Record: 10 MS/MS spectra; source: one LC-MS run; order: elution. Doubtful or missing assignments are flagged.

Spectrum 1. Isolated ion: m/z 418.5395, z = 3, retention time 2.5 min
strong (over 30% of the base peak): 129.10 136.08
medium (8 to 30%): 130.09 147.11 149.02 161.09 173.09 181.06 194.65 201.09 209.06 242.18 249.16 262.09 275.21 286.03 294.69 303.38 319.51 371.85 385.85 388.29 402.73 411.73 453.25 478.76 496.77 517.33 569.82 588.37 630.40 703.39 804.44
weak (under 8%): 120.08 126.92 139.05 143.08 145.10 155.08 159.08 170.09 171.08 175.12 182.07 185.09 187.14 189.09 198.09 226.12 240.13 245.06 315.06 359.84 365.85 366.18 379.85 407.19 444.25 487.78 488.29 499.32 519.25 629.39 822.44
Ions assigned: {"y1-H2O": 129.10, "y5^2": 294.69, "y1": 147.11, "y3": 388.29, "y8^2": 453.25, "y7": 804.44, "y1-NH3": 130.09, "y4": 517.33, "y6": 703.39, "b2": 262.09, "y9^2": 496.77, "y7^2": 402.73, "y5": 588.37, "y2": 275.21, "y3^2": 194.65, "b2-CH4SO": 198.09, "y8-H2O^2": 444.25, "b2-NH3": 245.06, "y4-H2O": 499.32}
Likeliest peptide: NM[Oxidation]STTN[Deamidated]AELKK
How sure: 99%
Formula: C50H88N14O21S | Cleavages seen: 9 of 10 | Order not shown by the fragments: N1-M2

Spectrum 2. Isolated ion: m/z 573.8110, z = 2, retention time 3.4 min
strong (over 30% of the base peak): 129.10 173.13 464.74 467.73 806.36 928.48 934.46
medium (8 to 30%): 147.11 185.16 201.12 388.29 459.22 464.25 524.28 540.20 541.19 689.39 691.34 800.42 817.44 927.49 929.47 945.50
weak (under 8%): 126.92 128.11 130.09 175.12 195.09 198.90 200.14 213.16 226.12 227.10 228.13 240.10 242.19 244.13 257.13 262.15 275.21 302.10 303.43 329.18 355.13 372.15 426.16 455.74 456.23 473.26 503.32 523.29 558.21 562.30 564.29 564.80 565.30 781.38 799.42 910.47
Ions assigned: {"a2": 173.13, "y1-H2O": 129.10, "y8-NH3^2": 464.74, "y8-NH3": 928.48, "y8": 945.50, "b2": 201.12, "y8-H2O^2": 464.25, "y6": 689.39, "y7": 817.44, "y3": 388.29, "y1": 147.11, "y7-NH3": 800.42, "y8-H2O": 927.49, "LK internal": 242.19, "y1-NH3": 130.09, "y4": 503.32, "b3": 329.18, "y2": 275.21, "DAD internal": 302.10, "y8^2": 473.26, "precursor-NH3^2 isotope": 565.30, "QQ internal": 257.13, "precursor-NH3^2": 564.80, "VQ internal": 228.13, "VQ-CO internal": 200.14, "QQD internal": 372.15}
Likeliest peptide: TVQQDADLKK selected as M+1
How sure: 99%
Formula: C48H84N14O18 | Cleavages seen: 7 of 9 | Order not shown by the fragments: T1-V2, D5-A6

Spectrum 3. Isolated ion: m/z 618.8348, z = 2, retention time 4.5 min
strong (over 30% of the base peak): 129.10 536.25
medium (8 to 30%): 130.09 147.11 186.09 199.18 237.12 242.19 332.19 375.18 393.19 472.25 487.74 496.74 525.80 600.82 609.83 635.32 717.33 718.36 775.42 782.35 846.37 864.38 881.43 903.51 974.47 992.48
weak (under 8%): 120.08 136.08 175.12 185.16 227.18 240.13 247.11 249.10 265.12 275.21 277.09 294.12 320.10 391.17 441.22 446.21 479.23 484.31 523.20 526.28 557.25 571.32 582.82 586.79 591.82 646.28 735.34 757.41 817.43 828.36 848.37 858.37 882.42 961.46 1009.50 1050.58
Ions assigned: {"y1-H2O": 129.10, "y1": 147.11, "precursor-NH3^2": 609.83, "b2": 186.09, "y1-NH3": 130.09, "y6": 775.42, "y7": 903.51, "y8^2": 525.80, "y8": 1050.58, "Imm-F": 120.08, "b8": 961.46, "y2": 275.21, "b7": 848.37, "y6-H2O": 757.41, "y9^2": 582.82}
Likeliest peptide: ANFKEEELKK selected as M+1
How sure: 99%
Formula: C55H90N14O18 | Cleavages seen: 7 of 9 | Order not shown by the fragments: none

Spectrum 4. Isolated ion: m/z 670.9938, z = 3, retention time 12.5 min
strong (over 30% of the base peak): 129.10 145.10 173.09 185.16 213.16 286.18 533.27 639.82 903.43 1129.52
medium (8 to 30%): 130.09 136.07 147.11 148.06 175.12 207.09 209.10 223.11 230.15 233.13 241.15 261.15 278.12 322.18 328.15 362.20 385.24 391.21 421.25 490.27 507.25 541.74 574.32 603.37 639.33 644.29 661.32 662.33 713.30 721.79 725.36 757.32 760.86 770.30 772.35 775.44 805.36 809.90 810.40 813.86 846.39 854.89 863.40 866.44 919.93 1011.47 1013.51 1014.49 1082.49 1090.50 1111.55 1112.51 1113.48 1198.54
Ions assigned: {"b2": 173.09, "a2": 145.10, "y11": 1129.52, "y1-H2O": 129.10, "b3": 286.18, "y9": 903.43, "y5": 533.27, "IV-CO internal": 185.16, "IV internal": 213.16, "y16^2": 863.40, "y1": 147.11, "y11-NH3": 1112.51, "y6": 661.32, "b4": 385.24, "y6-NH3": 644.29, "y15^2": 813.86, "y16-NH3^2": 854.89, "y8": 846.39, "y2": 261.15, "y15-NH3^2": 805.36, "y13^2": 721.79, "y1-NH3": 130.09, "y7-NH3": 772.35, "y17^2": 919.93, "y3": 362.20, "y13-NH3^2": 713.30, "y14^2": 757.32}
Likeliest peptide: TAIVIAH[Oxidation]C[Carbamidomethyl]PEGGQQGNTNK
How sure: 70%
Next best: TAIVIAHC[Carbamidomethyl]P[Oxidation]EGGQQGNTNK (5%)
The site of the modification is ambiguous.

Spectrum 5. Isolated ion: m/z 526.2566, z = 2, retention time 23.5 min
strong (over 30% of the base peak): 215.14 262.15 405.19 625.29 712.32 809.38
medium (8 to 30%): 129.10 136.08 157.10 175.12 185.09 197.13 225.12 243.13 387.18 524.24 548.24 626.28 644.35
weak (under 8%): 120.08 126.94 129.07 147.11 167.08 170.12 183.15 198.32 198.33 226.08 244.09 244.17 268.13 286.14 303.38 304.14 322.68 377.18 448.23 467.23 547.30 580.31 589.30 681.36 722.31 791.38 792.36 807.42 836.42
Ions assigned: {"y7": 809.38, "a2": 215.14, "y2": 262.15, "y7^2": 405.19, "y6": 712.32, "y5": 625.29, "PS internal": 185.09, "PS-CO internal": 157.10, "PSTFD internal": 548.24, "b2": 243.13, "y4": 524.24, "b2-H2O": 225.12, "y1": 175.12, "y5-H2O^2": 304.14, "y3": 377.18, "PST-H2O internal": 268.13, "Imm-F": 120.08, "y7-H2O": 791.38, "y7-NH3": 792.36, "PS-H2O internal": 167.08, "PST internal": 286.14}
Likeliest peptide: EIPSTFDSR
How sure: 99%
Formula: C45H70N12O17 | Cleavages seen: 7 of 8 | Termini: one end was not made by the enzyme | Order not shown by the fragments: E1-I2

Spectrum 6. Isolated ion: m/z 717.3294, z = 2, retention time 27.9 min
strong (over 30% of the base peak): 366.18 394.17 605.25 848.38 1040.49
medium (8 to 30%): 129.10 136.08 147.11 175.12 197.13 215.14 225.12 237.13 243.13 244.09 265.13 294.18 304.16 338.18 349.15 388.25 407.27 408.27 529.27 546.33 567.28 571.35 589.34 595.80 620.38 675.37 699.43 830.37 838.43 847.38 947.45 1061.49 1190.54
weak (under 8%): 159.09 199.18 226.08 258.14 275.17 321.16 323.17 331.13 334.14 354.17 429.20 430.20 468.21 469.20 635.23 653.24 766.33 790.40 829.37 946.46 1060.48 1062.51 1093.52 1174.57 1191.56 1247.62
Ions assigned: {"y7 isotope": 848.38, "y5": 605.25, "y7": 847.38, "a2": 215.14, "y2": 304.16, "y9 isotope": 1061.49, "y1": 175.12, "b2-H2O": 225.12, "b2": 243.13, "b5-H2O": 567.28, "y7-H2O isotope": 830.37, "b3-H2O": 354.17, "y9": 1060.48, "b4-H2O": 468.21, "EIGE internal": 429.20, "y7-H2O": 829.37}
Likeliest peptide: ELENVEIGEDER selected as M+2
How sure: 70%
Next best: ELEN[Deamidated]VEIGEDER selected as M+1 (20%)
Either deamidation, or the instrument picked a heavier isotope.

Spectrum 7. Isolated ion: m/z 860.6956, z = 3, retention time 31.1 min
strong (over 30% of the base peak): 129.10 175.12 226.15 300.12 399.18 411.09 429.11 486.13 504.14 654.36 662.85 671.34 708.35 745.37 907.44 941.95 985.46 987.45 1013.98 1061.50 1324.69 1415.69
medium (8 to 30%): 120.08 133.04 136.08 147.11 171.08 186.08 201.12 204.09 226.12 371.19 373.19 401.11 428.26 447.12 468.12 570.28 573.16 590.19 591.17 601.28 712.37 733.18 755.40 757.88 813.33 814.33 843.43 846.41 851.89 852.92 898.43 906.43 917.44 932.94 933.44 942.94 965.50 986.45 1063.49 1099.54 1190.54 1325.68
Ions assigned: {"b5-H2O": 486.13, "b4-H2O": 429.11, "y6": 745.37, "b5": 504.14, "y1": 175.12, "b6-H2O": 573.16, "y7": 846.41, "TATP internal": 371.19, "y11": 1190.54, "y6^2": 373.19, "b6": 591.17, "b4": 447.12, "Imm-C(cam)": 133.04}
Likeliest peptide: C[Pyro-carbamidomethyl]DSTGSC[Carbamidomethyl]QGAVQRGDTATPEC[Carbamidomethyl]ALR
How sure: 35%

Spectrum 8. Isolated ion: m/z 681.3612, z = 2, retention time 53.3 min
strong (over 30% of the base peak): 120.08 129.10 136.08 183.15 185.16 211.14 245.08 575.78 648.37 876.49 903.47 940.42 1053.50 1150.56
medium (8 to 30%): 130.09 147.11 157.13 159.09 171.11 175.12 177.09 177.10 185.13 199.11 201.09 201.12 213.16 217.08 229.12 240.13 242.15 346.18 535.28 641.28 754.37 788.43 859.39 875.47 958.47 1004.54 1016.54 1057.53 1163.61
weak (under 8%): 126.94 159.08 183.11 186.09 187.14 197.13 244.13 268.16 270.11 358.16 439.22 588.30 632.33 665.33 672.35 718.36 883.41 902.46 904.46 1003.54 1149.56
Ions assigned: {"Imm-F": 120.08, "a2": 171.11, "y10": 1016.54, "y1": 175.12, "b2": 199.11, "b3": 346.18, "y8": 788.43, "y11": 1163.61, "y6": 588.30, "precursor-H2O^2": 672.35}
Likeliest peptide: TPFLDSLAAN[Deamidated]GVR
How sure: 60%

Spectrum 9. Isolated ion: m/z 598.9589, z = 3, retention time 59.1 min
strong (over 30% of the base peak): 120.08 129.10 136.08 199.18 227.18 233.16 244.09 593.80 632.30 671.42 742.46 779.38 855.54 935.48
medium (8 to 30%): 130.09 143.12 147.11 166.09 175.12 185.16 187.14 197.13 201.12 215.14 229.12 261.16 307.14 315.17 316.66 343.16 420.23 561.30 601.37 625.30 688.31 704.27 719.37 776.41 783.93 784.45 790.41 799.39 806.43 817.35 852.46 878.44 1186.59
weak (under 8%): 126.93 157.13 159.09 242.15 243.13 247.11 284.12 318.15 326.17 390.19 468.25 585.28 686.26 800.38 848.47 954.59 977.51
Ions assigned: {"Imm-F": 120.08, "y1-H2O": 129.10, "y5": 632.30, "y6": 779.38, "y1": 147.11, "y7": 878.44, "a2": 201.12, "b2": 229.12, "y1-NH3": 130.09, "y5^2": 316.66, "y3": 420.23, "b7": 704.27, "b8": 817.35, "y2": 307.14, "PDL internal": 326.17, "y8": 977.51, "y6^2": 390.19, "b7-H2O": 686.26}
Likeliest peptide: VESGDSELVVFPDLC[Carbamidomethyl]K selected as M+1
How sure: 99%
Formula: C78H124N18O28S | Cleavages seen: 9 of 15 | Order not shown by the fragments: V1-E2, S3-E7, P12-D13

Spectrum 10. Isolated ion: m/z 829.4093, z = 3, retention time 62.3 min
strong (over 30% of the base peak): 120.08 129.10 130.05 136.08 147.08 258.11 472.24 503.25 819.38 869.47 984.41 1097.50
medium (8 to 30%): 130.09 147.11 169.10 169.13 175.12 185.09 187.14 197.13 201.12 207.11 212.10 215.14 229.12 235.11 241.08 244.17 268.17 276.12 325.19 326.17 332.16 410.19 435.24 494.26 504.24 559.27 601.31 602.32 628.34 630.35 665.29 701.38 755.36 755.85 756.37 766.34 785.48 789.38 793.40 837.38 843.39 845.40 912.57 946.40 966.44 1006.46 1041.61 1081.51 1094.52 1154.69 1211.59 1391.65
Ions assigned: {"Imm-F": 120.08, "Imm-Y": 136.08, "a2": 129.10, "y1": 147.11, "y7": 793.40, "y6": 630.35, "y14^2": 837.38, "y1-NH3": 130.09}
Likeliest peptide: VGEKVEAVFPDDGYWYPGEVTK selected as M+1
How sure: 45%
Next best: QDTITRQMEQKNEEHMNLLK (10%)
Different peptides fit this precursor.

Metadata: The proteins had been digested by trypsin. Fragmentation mode: HCD.